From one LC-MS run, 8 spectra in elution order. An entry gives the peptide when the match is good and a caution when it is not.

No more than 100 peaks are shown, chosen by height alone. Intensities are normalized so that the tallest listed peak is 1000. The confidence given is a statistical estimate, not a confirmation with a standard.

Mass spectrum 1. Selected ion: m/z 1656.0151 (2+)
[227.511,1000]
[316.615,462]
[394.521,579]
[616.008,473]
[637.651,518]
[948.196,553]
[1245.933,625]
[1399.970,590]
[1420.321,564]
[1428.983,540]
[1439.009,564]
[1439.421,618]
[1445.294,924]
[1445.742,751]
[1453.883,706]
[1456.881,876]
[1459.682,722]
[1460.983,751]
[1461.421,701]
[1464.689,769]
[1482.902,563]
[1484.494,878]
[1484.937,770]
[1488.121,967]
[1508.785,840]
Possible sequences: not identified

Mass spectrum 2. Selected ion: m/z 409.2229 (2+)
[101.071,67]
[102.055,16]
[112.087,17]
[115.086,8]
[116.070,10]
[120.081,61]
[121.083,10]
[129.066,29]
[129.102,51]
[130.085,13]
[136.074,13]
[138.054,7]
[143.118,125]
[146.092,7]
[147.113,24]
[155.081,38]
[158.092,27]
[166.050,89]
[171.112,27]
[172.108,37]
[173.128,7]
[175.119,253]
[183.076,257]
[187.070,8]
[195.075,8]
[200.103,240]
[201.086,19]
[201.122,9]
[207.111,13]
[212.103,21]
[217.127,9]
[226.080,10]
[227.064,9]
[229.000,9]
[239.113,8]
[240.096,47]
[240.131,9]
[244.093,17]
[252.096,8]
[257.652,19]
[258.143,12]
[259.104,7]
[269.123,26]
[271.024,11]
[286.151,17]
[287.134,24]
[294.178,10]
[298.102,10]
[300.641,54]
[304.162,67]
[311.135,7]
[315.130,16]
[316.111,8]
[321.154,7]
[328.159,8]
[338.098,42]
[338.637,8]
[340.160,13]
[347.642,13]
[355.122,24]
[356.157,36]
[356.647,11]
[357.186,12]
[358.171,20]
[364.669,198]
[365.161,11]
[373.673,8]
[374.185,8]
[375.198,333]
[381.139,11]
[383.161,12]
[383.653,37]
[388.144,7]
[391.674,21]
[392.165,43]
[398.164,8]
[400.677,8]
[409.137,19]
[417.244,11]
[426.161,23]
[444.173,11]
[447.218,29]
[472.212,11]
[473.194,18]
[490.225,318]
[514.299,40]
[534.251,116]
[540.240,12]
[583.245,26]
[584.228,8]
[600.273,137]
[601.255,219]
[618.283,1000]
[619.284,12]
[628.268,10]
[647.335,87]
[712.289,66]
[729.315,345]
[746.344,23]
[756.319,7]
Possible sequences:
1. GLLSGNEK [leaning]
Peak labels: y(1)+ = 147.113, y(4)+ = 447.218, y(5)+ = 534.251, y(6)+ = 647.335, b(2)+ = 171.112, y(1)-H2O+ = 129.102, y(1)-NH3+ = 130.085, y(2)-H2O+ = 258.143, a(2)+ = 143.118, imm. E = 102.055

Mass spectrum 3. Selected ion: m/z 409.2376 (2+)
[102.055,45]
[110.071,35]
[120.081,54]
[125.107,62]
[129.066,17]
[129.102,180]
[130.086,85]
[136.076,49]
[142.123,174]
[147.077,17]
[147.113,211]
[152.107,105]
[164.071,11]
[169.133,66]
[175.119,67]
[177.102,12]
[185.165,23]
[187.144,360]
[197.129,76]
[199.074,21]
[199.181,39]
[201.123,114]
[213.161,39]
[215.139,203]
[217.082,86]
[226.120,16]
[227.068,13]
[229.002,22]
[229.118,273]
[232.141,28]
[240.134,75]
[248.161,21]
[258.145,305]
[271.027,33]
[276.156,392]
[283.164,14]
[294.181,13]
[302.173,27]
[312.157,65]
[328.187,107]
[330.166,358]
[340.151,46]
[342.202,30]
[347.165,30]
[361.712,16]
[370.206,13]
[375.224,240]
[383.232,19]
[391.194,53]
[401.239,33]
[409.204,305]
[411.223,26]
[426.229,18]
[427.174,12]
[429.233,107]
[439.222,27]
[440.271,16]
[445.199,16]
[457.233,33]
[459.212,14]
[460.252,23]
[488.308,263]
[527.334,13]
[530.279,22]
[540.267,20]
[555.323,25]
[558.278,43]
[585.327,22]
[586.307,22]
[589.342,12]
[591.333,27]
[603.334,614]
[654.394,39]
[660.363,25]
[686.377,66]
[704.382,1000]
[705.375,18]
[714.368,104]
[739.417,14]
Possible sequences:
1. TLDVLEK [tentative]
2. TIDLEVK [doubtful]
More than one peptide fits the precursor and some of the fragments.
Peak labels, taking the likeliest candidate: y(1)+ = 147.113, y(2)+ = 276.156, y(4)+ = 488.308, y(5)+ = 603.334, y(5)++ = 302.173, b(2)+ = 215.139, b(3)+ = 330.166, b(4)+ = 429.233, y(1)-H2O+ = 129.102, y(1)-NH3+ = 130.086, y(2)-H2O+ = 258.145, y(5)-H2O+ = 585.327, y(5)-NH3+ = 586.307, b(2)-H2O+ = 197.129, b(3)-H2O+ = 312.157, b(4)-H2O+ = 411.223, a(2)+ = 187.144, a(4)+ = 401.239, int(VL-CO) = 185.165, int(LD-CO) = 201.123, int(VL) = 213.161, int(LD) = 229.118, int(LDV) = 328.187, int(VLE) = 342.202, imm. E = 102.055

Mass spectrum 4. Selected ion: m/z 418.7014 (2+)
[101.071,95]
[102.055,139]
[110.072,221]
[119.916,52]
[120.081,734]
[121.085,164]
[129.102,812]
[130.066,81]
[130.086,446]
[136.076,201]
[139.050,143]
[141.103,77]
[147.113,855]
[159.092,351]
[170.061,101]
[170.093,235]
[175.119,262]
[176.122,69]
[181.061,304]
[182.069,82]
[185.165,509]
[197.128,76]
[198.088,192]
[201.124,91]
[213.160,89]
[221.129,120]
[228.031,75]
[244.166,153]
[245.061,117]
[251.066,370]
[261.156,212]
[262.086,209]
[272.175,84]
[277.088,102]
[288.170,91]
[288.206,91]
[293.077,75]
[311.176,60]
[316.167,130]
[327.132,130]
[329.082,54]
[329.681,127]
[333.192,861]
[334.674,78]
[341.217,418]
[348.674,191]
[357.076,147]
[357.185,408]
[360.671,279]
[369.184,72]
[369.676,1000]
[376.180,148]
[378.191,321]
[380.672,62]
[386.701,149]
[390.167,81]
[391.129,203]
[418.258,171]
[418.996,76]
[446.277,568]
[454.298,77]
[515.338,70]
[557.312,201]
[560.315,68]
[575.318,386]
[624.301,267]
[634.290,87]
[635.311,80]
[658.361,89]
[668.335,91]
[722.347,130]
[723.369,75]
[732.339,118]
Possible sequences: unknown

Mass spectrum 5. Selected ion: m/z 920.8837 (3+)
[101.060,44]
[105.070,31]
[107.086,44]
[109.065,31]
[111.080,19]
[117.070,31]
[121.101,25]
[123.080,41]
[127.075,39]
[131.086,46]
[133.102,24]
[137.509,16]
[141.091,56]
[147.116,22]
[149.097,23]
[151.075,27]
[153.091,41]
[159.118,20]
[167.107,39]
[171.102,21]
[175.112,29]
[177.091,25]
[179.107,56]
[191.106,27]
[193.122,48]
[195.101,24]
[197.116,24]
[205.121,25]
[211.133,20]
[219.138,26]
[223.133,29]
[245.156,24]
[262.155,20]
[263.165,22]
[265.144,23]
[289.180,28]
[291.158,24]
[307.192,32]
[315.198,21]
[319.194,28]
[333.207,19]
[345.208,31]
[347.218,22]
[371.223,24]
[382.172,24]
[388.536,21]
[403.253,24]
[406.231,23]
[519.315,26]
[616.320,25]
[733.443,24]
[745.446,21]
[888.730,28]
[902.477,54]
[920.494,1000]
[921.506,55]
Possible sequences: no peptide assigned

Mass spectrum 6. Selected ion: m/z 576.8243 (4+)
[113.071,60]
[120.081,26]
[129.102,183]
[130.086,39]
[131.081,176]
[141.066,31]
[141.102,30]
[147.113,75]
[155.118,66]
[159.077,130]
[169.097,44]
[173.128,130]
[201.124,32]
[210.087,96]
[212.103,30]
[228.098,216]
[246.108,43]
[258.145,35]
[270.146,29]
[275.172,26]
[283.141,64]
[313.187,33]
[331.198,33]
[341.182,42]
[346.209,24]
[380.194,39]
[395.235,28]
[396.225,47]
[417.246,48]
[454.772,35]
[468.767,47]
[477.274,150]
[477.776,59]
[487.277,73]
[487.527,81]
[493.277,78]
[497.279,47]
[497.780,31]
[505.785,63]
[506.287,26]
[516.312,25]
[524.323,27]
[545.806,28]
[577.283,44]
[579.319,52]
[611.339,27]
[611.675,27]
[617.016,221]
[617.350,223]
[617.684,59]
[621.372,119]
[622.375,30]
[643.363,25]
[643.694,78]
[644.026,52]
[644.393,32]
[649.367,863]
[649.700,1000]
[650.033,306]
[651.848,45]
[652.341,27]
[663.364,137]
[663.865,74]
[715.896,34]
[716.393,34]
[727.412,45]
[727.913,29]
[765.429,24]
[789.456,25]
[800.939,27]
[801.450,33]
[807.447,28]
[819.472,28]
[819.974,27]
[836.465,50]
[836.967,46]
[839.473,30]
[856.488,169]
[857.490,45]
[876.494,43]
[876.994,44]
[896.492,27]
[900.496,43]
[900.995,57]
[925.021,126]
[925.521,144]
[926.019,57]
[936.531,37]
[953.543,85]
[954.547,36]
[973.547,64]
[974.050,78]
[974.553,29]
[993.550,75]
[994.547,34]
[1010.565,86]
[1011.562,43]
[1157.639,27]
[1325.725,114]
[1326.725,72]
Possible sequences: no confident match

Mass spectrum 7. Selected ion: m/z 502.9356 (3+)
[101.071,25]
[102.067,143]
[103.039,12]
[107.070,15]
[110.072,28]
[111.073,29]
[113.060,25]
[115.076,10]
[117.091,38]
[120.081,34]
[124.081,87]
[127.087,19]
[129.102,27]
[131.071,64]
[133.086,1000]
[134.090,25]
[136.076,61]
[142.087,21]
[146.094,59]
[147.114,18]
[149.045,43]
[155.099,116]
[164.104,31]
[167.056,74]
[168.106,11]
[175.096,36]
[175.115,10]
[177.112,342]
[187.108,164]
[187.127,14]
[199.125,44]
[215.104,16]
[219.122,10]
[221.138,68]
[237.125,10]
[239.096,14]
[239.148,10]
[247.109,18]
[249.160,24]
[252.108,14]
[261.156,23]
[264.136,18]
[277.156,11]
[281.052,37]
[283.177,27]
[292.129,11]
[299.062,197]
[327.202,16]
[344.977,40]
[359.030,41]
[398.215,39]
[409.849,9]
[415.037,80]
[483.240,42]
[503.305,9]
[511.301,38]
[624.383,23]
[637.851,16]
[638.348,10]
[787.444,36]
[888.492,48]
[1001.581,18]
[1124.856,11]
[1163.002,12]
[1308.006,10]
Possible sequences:
1. DVQYLTYLLHNK [fairly confident]
Peak labels: y(1)+ = 147.114, y(2)+ = 261.156, y(3)+ = 398.215, y(4)+ = 511.301, y(5)+ = 624.383, y(6)+ = 787.444, y(7)+ = 888.492, y(8)+ = 1001.581, b(2)+ = 215.104, y(1)-H2O+ = 129.102, y(10)-H2O++ = 637.851, a(2)+ = 187.108, imm. Q = 101.071, imm. H = 110.072, imm. Y = 136.076, y(10)-H2O++ isotope = 638.348

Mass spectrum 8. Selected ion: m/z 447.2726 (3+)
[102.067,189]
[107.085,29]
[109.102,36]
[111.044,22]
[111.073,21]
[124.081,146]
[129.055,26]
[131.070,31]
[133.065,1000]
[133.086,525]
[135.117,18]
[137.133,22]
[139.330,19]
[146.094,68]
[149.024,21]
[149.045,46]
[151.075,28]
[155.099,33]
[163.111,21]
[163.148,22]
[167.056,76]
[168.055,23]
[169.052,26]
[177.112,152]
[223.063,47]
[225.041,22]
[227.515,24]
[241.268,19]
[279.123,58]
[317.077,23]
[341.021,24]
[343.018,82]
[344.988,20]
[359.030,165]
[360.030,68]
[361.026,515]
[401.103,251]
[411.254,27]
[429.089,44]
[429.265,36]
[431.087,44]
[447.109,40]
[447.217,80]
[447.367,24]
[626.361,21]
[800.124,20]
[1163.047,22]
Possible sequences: no confident match

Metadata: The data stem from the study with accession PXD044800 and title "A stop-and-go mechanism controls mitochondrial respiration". The sample derives from Saccharomyces cerevisiae. Sample details: material: mitochondria. Proteins were proteolysed with trypsin. Spectra from Orbitrap Exploris 480.